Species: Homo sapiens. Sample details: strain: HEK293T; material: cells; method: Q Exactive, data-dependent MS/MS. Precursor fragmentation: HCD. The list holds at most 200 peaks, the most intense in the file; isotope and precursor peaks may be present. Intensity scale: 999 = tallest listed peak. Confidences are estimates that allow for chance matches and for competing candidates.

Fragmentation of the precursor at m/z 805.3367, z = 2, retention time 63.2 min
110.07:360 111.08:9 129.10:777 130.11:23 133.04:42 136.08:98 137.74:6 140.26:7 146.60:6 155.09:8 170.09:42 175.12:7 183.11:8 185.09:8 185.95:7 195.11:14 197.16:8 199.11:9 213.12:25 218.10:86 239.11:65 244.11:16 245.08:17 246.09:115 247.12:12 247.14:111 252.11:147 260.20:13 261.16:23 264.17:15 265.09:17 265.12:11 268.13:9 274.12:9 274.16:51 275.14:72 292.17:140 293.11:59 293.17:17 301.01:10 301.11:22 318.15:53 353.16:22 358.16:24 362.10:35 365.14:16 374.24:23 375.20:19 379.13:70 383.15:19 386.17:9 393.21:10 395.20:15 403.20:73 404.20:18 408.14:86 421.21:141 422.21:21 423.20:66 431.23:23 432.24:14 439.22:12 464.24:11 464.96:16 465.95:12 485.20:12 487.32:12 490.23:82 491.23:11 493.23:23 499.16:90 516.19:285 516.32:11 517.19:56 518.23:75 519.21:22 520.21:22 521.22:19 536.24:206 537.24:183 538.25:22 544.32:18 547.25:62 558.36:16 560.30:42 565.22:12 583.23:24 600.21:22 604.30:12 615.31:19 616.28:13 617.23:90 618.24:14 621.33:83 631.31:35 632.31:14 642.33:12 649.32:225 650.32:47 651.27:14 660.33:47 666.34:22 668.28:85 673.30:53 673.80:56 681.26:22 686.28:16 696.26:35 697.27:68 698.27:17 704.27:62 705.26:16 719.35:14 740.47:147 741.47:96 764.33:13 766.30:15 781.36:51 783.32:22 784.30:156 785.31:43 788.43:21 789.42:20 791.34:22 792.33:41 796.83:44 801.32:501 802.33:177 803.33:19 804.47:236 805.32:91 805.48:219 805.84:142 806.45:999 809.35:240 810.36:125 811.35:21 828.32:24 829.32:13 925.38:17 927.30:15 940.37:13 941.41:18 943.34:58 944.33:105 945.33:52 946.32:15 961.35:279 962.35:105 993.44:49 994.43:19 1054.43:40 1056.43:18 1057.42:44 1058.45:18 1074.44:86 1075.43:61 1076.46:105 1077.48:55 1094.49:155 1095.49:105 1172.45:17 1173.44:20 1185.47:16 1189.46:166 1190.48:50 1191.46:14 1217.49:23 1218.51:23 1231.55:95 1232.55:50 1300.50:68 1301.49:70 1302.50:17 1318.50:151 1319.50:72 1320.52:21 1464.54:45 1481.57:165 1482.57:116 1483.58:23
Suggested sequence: KYEDIC(+57.02)PSTHNMD
Confidence: high, 99%
Calculated monoisotopic mass: 1608.6548 Da | Share of listed intensity explained: 61% | Cleavages seen: 11 of 12 | Observed mass: 1608.659 Da
Assigned peaks: 265.09 is y2, 379.13 is y3, 516.19 is y4, 617.23 is y5, 704.27 is y6, 801.32 is y7, 961.35 is y8, 1074.44 is y9, 1189.46 is y10, 1318.50 is y11, 1481.57 is y12, 292.17 is b2, 421.21 is b3, 536.24 is b4, 649.32 is b5, 809.35 is b6, 993.44 is b8, 1094.49 is b9, 1231.55 is b10, 616.28 is b10(2+), 673.30 is b11(2+), 362.10 is y3-NH3, 499.16 is y4-NH3, 600.21 is y5-NH3, 783.32 is y7-H2O, 784.30 is y7-NH3, 943.34 is y8-H2O, 944.33 is y8-NH3, 1056.43 is y9-H2O, 1057.42 is y9-NH3, 1300.50 is y11-H2O, 1301.49 is y11-NH3, 1464.54 is y12-NH3, 274.16 is b2-H2O, 275.14 is b2-NH3, 403.20 is b3-H2O, 518.23 is b4-H2O, 519.21 is b4-NH3, 631.31 is b5-H2O, 791.34 is b6-H2O, 792.33 is b6-NH3, 264.17 is a2, 393.21 is a3, 621.33 is a5, 781.36 is a6, 796.83 is parent-NH3(2+), 185.09 is int. PS, 218.10 is int. NM-CO, 239.11 is int. TH, 245.08 is int. ED, 246.09 is int. NM, 252.11 is int. HN, 265.12 is int. YE-CO, 274.12 is int. IC(+57.02), 293.11 is int. YE, 353.16 is int. THN, 358.16 is int. EDI, 383.15 is int. HNM, 408.14 is int. YED, 423.20 is int. PSTH, 521.22 is int. YEDI, 537.24 is int. PSTHN, 668.28 is int. PSTHNM, 110.07 is H immonium, 133.04 is C(cam) immonium, 136.08 is Y immonium, 111.08 is H immonium+i, 293.17 is b2+i, 404.20 is b3-H2O+i, 422.21 is b3+i, 517.19 is y4+i, 538.25 is int. PSTHN+i, 632.31 is b5-H2O+i, 650.32 is b5+i, 673.80 is b11(2+)+i, 802.33 is y7+i, 803.33 is y7+2i, 810.36 is b6+i, 945.33 is y8-NH3+i, 962.35 is y8+i, 1075.43 is y9+i, 1095.49 is b9+i, 1190.48 is y10+i, 1232.55 is b10+i, 1302.50 is y11-NH3+i, 1319.50 is y11+i, 1482.57 is y12+i, 1483.58 is y12+2i